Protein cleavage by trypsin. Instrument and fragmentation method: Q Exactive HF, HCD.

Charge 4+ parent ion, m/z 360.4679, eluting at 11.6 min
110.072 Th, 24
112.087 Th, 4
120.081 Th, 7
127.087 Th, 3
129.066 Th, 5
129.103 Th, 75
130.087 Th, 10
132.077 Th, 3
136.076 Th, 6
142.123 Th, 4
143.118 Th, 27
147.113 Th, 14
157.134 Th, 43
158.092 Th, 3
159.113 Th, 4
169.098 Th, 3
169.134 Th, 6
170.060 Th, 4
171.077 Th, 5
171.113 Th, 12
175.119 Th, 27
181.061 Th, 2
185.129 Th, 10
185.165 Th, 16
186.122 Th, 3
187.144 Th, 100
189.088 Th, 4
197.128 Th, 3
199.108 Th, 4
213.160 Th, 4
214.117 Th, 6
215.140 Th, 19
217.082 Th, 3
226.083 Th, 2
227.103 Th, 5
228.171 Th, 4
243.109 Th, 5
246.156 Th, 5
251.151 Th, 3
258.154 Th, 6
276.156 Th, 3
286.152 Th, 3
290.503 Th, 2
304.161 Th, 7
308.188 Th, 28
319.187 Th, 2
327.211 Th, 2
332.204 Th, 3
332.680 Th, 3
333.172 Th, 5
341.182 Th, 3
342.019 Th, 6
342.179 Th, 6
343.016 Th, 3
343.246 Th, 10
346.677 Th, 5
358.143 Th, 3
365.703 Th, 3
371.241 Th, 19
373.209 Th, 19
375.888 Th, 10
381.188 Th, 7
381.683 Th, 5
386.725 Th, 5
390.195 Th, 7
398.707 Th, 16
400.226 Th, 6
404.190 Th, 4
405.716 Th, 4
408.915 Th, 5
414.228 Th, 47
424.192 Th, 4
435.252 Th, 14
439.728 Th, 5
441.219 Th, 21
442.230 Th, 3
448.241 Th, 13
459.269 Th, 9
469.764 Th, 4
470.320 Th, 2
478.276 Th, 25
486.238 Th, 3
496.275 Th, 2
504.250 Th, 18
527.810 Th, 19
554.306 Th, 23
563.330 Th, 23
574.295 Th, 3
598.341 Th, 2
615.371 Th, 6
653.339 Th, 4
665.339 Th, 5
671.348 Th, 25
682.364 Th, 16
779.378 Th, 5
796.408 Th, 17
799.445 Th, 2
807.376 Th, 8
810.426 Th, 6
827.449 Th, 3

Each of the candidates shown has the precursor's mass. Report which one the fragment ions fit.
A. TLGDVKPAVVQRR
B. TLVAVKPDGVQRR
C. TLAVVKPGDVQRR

Candidate B. Number of matched b and y ions: 3 for A, 13 for B and 9 for C.

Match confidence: 99%
Peak assignments:
- R-NH3 immonium, 112.087
- y_1-NH3, 158.092
- y_1, 175.119
- a_2, 187.144
- b_2-H2O, 197.128
- b_2, 215.140
- y_5²⁺, 308.188
- y_8³⁺, 319.187
- internal KPD, 341.182
- y_6²⁺, 365.703
- y_10³⁺, 375.888
- y_7-NH3²⁺, 405.716
- y_11³⁺, 408.915
- y_7²⁺, 414.228
- y_8-NH3²⁺, 469.764
- y_8²⁺, 478.276
- y_9²⁺, 527.810
- y_10²⁺, 563.330
- y_5-NH3, 598.341
- y_5, 615.371
- internal PDGVQR, 653.339
- y_7-NH3, 810.426
- y_7, 827.449
Further peaks fit a co-eluting peptide: ALVNQLHER/3 at m/z 360.54, with b_2 185.129, y_2 304.161, y_3 441.219, y_4 554.306, y_5 682.364, y_6 796.408